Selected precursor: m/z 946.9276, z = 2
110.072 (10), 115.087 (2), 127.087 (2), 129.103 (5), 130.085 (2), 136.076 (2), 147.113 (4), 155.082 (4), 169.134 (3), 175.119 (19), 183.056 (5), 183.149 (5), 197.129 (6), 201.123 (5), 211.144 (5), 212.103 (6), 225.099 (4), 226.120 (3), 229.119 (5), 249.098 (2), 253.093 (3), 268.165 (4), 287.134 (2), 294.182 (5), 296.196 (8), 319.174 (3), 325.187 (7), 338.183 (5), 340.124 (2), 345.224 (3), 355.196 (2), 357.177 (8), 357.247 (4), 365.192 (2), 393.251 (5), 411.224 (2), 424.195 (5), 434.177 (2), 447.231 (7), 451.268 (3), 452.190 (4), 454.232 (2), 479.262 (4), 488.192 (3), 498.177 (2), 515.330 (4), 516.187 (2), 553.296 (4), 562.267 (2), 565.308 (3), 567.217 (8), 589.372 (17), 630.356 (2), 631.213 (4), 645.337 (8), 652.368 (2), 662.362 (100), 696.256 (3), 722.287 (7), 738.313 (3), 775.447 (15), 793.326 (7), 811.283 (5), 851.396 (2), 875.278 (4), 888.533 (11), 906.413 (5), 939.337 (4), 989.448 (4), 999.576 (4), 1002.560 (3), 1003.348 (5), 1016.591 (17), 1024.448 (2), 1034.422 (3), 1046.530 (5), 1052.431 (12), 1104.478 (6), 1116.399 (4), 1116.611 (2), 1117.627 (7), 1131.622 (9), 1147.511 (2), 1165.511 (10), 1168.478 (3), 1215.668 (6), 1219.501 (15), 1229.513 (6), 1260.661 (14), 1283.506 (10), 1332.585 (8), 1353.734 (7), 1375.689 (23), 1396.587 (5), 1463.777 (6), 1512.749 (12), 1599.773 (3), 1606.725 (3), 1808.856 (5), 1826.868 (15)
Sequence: GTAGPLLDDM[+15.9949]LAC[+57.0215]DQSGR - 90%
Modified residues: oxidation on M10 and carbamidomethylation on C13
Calculated mass: 1891.8404 Da
Error: +0.1 ppm
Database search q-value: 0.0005
Protein match: 116 kDa U5 small nuclear ribonucleoprotein component (LOC118262309, A0A2H1WWK8)
Observed mass: 1891.841 Da
Ion assignments: y1 175.119; y3 319.174; y4 447.231; y5 562.267; y6 722.287; y7 793.326; y8 906.413; y10 1168.478; y11 1283.506; y12 1396.587; y14 1606.725; b4 287.134; y9-CH4SO 989.448; y10-CH4SO 1104.478; y11-CH4SO 1219.501; y12-CH4SO 1332.585; b3-H2O 212.103; b6-H2O 479.262

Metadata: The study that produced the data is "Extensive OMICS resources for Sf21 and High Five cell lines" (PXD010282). The study covers Spodoptera frugiperda and Trichoplusia ni. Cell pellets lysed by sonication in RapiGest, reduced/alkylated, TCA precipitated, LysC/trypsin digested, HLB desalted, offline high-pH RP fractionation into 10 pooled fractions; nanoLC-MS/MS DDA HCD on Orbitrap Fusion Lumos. Recorded for this sample: strain: Sf21; material: cells; extract: tryptic peptides, high pH reversed-phase prefractionated; method: MaxQuant Andromeda peak list, HCD FTMS. The sample was digested using trypsin. Where isotope peaks gave a fragment's charge, it was converted to its singly charged m/z.